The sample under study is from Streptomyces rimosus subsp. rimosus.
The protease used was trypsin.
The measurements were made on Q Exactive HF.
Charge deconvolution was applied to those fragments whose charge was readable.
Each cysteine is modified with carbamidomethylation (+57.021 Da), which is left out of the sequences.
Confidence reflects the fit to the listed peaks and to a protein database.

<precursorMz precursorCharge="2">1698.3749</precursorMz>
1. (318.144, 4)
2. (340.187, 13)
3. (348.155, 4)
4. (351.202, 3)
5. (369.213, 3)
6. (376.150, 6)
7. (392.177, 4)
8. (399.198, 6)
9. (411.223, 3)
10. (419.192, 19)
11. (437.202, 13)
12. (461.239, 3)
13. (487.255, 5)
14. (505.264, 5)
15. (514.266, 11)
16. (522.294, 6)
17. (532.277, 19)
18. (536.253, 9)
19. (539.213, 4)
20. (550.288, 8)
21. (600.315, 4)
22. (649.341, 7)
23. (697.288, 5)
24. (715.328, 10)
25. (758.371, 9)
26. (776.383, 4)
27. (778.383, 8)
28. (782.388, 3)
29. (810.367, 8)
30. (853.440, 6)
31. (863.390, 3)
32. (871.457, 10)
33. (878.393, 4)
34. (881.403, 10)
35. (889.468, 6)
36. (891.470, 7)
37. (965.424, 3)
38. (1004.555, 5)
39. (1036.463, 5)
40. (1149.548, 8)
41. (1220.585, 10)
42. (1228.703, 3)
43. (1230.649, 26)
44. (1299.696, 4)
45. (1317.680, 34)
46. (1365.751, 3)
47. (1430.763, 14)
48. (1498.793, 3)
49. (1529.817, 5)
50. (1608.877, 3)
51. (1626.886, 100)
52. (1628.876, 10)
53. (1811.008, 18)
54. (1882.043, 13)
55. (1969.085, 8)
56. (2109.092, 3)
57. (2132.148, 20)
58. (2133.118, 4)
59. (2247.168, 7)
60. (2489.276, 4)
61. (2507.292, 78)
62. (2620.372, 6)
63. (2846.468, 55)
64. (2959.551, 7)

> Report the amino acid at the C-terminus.
The residue is lysine (K).

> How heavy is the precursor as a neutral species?
3394.735 Da = 2 × (m/z − 1.00728).

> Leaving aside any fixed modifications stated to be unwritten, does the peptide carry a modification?
Nope.

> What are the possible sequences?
{"ATYTLPELPYDYSALAPVISPEIIELHHDK": "very high"}

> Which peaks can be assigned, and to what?
y3 (399.198); y4 (536.253); y5 (649.341); y6 (778.383); y7 (891.470); y8 (1004.555); y10 (1230.649); y11 (1317.680); y12 (1430.763); y14 (1626.886); y16 (1811.008); y17 (1882.043); y18 (1969.085); y19 (2132.148); y20 (2247.168); y22 (2507.292); y23 (2620.372); y25 (2846.468); y26 (2959.551); b4 (437.202); b5 (550.288); b7 (776.383); b8 (889.468); y14-H2O (1608.877); y22-H2O (2489.276); b3-H2O (318.144); b4-H2O (419.192); b5-H2O (532.277); b7-H2O (758.371); b8-H2O (871.457); a5 (522.294); internal-LPE (340.187); internal-PYD (376.150); internal-PYDY (539.213); internal-PYDYSA (697.288); internal-PELPYD (715.328)

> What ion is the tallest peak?
Identity of m/z 1626.886: y14 - the last 14 residues (PVISPEIIELHHDK), charge 1+.

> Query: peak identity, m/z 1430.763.
m/z 1430.763 represents y12, namely the last 12 residues (ISPEIIELHHDK), charge 1+.